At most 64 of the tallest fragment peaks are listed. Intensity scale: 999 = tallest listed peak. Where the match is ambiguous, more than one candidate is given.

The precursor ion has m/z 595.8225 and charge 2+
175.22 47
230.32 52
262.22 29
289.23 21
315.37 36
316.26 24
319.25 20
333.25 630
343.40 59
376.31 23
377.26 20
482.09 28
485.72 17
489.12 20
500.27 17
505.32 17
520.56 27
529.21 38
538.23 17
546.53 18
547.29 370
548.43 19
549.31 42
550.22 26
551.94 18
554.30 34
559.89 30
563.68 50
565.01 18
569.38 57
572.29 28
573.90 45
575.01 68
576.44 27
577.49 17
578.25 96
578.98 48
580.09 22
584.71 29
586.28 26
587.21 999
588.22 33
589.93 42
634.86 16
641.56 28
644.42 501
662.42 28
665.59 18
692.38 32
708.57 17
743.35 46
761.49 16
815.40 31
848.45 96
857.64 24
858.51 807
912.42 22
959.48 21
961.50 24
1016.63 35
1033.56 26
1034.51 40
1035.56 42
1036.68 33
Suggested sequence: [TMT6plex]-LWDVDTGR (99%)
Modified residues: a TMT 6/10/11-plex tag on the N-terminus
Calculated mass: 1189.6294 Da
Error: +0.9 ppm
Explained intensity: 69%
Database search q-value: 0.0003
Explained peaks: 587.21 p-H2O^2 | 858.51 b5 | 333.25 y3 | 644.42 b3 | 547.29 y5 | 848.45 y7 | 343.40 b1 | 175.22 y1 | 1016.63 b7 | 662.42 y6 | 959.48 b6 | 548.43 y5 13C

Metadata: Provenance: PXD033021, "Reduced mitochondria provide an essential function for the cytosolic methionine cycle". Organism of origin: Paratrimastix pyriformis. Conditions of this sample: material: cells; tmt channels: differential centrifugation subcellular fractions (LOPIT). Proteins were digested with trypsin. The peptide ions were fragmented by CID; the mass spectrometer was Orbitrap Fusion. Fragments were measured at unit resolution, so match them within 0.5 m/z.